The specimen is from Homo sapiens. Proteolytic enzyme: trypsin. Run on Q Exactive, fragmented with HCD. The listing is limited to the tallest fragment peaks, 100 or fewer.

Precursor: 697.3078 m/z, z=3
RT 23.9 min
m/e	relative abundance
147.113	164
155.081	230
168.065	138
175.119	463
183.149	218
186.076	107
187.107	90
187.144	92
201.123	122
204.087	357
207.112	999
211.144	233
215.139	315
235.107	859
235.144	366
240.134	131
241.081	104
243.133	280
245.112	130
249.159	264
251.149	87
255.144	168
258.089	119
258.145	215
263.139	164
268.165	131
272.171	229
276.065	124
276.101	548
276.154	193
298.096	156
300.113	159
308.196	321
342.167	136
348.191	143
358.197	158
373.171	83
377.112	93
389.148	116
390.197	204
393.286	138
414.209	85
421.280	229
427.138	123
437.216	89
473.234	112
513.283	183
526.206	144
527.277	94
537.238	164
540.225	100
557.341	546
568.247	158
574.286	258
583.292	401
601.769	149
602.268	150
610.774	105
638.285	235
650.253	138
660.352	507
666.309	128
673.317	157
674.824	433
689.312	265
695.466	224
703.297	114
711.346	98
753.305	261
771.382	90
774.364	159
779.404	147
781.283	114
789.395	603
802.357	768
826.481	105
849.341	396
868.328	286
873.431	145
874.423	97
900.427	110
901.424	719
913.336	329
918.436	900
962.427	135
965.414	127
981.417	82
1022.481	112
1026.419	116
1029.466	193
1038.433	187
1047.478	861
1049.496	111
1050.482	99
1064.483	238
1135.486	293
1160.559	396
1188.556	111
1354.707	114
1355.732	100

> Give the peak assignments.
{"147.113": "y1 +K", "276.154": "y2 +E", "390.197": "y3 +N", "537.238": "y4 +M(ox)", "638.285": "y5 +T", "753.305": "y6 +D", "913.336": "y7 +C(cam)", "1026.419": "y8 +L", "263.139": "b2 +VY", "513.283": "b4 +LH", "673.317": "b5 +C(cam)", "802.357": "b6 +E", "901.424": "b7 +V", "1064.483": "b8 +Y", "258.145": "y2-18", "373.171": "y3-17", "473.234": "y4-64", "574.286": "y5-64", "689.312": "y6-64", "962.427": "y8-64", "849.341": "y13-17^2", "235.144": "a2", "774.364": "a6", "873.431": "a7", "377.112": "int(C(cam)DT)", "389.148": "int(C(cam)EV)", "427.138": "int(HC(cam)E)", "526.206": "int(HC(cam)EV)", "540.225": "int(LHC(cam)E)"}

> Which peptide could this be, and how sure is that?
* VYLHC(cam)EVYLC(cam)DTM(ox)NEK (very strong, 99%)

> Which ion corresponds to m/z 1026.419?
m/z: 1026.419 | Ion: y8 | Description: the last 8 residues (LCDTMNEK), charge 1+

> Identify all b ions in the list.
b2, b4, b5, b6, b7 and b8.